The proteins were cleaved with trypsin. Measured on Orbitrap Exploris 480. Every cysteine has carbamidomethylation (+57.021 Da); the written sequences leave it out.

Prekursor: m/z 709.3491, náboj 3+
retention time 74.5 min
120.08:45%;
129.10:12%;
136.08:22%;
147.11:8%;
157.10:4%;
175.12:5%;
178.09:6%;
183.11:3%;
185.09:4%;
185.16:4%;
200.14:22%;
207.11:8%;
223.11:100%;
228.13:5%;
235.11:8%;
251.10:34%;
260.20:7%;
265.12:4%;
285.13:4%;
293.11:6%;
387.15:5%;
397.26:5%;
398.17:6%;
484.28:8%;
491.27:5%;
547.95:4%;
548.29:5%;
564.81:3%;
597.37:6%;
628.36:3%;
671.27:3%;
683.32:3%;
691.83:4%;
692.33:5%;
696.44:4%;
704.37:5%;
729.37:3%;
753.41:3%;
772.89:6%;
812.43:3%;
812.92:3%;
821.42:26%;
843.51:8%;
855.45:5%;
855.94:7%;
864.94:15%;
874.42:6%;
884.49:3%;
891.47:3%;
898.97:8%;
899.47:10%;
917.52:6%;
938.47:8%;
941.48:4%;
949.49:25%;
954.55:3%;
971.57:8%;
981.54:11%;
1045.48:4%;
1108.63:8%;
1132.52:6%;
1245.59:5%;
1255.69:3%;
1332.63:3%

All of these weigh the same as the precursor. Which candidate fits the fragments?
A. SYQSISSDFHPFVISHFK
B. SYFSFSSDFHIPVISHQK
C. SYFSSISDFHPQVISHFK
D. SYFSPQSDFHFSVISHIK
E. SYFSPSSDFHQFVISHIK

E, namely SYFSPSSDFHQFVISHIK. Ion types: b and y; matched: 3 for A, 7 for B, 6 for C, 12 for D and 18 for E.

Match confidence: firm
Marked peaks: [(120.08, "imm F"), (129.10, "y1-18"), (136.08, "imm Y"), (147.11, "y1"), (157.10, "internal-SP-28"), (185.09, "internal-SP"), (207.11, "internal-FS-28"), (223.11, "a2"), (235.11, "internal-FS"), (251.10, "b2"), (260.20, "y2"), (285.13, "internal-FH"), (387.15, "internal-PSSD"), (397.26, "y3"), (398.17, "b3"), (484.28, "y4"), (597.37, "y5"), (628.36, "y10^2"), (696.44, "y6"), (729.37, "y12^2"), (772.89, "y13^2"), (812.92, "y14-17^2"), (821.42, "y14^2"), (843.51, "y7"), (864.94, "y15^2"), (938.47, "y16^2"), (971.57, "y8"), (1108.63, "y9"), (1255.69, "y10")]